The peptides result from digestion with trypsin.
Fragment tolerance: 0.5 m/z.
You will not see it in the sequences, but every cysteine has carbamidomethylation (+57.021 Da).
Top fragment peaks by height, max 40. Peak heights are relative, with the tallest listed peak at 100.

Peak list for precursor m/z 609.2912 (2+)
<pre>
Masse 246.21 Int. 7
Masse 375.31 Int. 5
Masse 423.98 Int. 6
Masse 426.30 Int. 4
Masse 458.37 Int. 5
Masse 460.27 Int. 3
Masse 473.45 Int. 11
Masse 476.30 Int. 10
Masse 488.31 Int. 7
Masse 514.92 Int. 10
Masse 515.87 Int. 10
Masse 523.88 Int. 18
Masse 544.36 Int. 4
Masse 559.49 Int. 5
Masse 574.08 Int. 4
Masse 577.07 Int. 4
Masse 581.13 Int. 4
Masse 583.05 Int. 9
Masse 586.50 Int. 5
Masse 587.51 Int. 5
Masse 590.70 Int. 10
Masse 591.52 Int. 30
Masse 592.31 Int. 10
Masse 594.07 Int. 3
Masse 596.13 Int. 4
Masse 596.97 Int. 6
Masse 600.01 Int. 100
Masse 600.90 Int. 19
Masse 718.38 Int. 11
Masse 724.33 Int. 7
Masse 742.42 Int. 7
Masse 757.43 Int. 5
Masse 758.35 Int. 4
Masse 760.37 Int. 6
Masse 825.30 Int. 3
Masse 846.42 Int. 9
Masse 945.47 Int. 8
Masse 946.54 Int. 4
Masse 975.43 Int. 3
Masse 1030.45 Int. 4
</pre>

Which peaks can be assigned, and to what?
y2+ +AR 246.21, y3+ +E 375.31, y4+ +T 476.30, y6+ +NQ 718.38, y7+ +Q 846.42, y7++ 423.98, y8+ +E 975.43, y8++ 488.31, b6+ 742.42, y4-H2O+ 458.37, b6-H2O+ 724.33, prec-H2O++ 600.01

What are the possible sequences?
ELEQNQTEAR
Certainty: high, 99%

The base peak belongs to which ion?
What appears at m/z 600.01 is prec-H2O++, namely the whole peptide after loss of water.